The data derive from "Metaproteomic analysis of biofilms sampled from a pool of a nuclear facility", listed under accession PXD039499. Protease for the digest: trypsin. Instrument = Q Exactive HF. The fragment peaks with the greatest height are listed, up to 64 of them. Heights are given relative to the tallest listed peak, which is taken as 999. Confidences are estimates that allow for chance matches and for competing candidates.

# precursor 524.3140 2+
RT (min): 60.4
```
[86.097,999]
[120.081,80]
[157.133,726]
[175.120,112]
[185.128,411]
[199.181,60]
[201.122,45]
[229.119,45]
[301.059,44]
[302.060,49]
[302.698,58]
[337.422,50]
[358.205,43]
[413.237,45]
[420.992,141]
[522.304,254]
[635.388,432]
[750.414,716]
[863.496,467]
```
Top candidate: ALIDLFLSR (confident)
Matched intensity: 92% | Backbone bonds with an ion: 5 of 8 | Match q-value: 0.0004 | Observed mass: 1046.613 Da | Stretches of unproven order: A1-L2, F6-S8
Peak labels: 175.120 (y1), 522.304 (y4), 635.388 (y5), 750.414 (y6), 863.496 (y7), 185.128 (b2), 413.237 (b4), 358.205 (y3-NH3), 157.133 (a2), 201.122 (int LS), 229.119 (int ID), 86.097 (imm L/I), 120.081 (imm F)